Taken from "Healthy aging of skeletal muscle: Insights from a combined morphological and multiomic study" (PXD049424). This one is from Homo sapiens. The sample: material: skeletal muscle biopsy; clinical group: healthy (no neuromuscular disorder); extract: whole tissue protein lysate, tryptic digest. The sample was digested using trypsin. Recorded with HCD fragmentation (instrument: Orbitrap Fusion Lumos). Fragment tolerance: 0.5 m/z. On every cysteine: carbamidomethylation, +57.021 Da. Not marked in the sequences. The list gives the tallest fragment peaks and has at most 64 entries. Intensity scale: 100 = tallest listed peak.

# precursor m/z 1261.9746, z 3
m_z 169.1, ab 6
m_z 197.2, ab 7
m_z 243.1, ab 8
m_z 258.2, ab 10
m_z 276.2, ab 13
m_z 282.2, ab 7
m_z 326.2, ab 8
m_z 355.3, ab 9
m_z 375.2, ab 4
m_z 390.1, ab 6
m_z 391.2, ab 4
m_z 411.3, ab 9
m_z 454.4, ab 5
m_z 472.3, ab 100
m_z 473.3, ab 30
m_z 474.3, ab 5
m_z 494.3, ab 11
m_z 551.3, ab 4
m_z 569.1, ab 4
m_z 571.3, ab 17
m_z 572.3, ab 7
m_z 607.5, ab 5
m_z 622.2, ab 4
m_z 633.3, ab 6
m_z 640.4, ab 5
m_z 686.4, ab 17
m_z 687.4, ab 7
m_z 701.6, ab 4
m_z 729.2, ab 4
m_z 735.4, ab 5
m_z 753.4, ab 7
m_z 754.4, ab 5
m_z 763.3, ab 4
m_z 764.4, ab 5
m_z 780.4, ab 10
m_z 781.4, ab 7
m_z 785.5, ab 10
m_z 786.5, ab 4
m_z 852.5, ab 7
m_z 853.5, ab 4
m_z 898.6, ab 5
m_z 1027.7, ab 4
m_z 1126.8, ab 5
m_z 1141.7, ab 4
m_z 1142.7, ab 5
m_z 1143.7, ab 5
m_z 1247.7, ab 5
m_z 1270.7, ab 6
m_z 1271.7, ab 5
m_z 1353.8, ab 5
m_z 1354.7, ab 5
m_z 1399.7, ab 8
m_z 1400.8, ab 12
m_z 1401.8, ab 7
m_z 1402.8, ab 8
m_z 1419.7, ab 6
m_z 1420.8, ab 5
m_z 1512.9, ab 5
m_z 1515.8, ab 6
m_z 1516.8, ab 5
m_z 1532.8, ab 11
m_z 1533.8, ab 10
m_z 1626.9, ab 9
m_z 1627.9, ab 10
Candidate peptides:
* NQFQDFPEQLTALPALETINLEENEIVDVPVEK as its M+1 isotope 0.65
* NQFQDFPEQLTALPALETIN[Deamidated]LEENEIVDVPVEK 0.15
Protein's organism: Homo sapiens
Peak annotations for the leading candidate:
243.1 → b2
258.2 → y2-H2O
276.2 → y2
375.2 → y3
390.1 → b3
454.4 → y4-H2O
472.3 → y4
473.3 → y4 iso1
571.3 → y5
572.3 → y5 iso1
633.3 → b5
686.4 → y6
687.4 → y6 iso1
763.3 → b6-NH3
780.4 → b6
781.4 → b6 iso1
785.5 → y7
786.5 → y7 iso1
1027.7 → y9
1141.7 → y10
1247.7 → b10
1270.7 → y11
1271.7 → y11 iso1
1399.7 → y12
1419.7 → b12
1420.8 → b12 iso1
1512.9 → y13
1515.8 → b13-NH3
1516.8 → b13-NH3 iso1
1532.8 → b13
1533.8 → b13 iso1
1626.9 → y14
1627.9 → y14 iso1